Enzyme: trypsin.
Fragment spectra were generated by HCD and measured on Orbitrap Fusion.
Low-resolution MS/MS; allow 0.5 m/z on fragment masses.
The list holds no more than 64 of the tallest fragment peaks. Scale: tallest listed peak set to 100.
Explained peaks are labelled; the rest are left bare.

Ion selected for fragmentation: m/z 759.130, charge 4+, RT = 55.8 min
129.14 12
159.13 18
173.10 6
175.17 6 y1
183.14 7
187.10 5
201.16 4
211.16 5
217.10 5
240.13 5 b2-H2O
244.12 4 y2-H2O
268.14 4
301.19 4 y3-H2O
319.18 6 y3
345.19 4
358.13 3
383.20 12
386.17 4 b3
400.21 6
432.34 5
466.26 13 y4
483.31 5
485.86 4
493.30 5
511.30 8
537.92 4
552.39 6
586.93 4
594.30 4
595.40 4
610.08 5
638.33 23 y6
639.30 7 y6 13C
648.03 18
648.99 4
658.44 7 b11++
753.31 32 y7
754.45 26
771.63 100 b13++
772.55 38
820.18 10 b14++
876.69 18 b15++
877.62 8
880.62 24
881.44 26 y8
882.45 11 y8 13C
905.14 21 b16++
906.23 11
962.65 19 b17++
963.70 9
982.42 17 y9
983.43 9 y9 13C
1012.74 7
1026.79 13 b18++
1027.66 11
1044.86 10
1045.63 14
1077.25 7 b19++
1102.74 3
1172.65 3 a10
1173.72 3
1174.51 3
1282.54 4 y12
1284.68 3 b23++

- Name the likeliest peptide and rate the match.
  KEKEVIMRADDLLPLGDQTQDGDFGSR (confident, 99%)

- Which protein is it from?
  U4/U6.U5 tri-snRNP-associated protein 1 (Sart1, Q9Z315), residues 412 to 438.